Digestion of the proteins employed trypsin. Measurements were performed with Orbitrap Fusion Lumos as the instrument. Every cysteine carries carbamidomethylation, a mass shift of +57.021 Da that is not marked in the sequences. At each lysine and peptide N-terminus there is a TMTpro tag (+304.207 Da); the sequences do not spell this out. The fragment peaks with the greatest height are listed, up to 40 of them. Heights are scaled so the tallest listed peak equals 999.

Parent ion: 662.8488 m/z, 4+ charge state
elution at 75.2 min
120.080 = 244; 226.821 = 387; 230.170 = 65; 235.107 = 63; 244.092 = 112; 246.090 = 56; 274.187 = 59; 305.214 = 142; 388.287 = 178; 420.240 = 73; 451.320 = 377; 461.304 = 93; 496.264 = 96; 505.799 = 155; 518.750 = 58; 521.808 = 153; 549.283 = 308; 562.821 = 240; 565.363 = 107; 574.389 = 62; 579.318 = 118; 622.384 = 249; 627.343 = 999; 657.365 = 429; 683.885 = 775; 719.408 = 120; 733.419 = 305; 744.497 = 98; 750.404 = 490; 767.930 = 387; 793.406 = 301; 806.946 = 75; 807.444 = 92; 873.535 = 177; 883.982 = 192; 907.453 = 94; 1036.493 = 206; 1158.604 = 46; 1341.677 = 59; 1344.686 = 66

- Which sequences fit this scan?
  1) DEIMNEIWGVDKNPSHR (secure, 99%)

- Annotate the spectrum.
  750.404  y10++
657.365  y9++
549.283  b2+
793.406  b4+
1036.493  b6+
521.808  y6++
305.214  cleaved tag
579.318  y7++
496.264  y4+
907.453  b5+
807.444  y11++ isotope
806.946  y11++
420.240  b1+
Probably mixed in: GVLAVEHNELVSVDFNGNK (4+), giving y1+ 451.320, b2+ 461.304, y2+ 565.363, b3+ 574.389, y3+ 622.384, b5+ 744.497, b6+ 873.535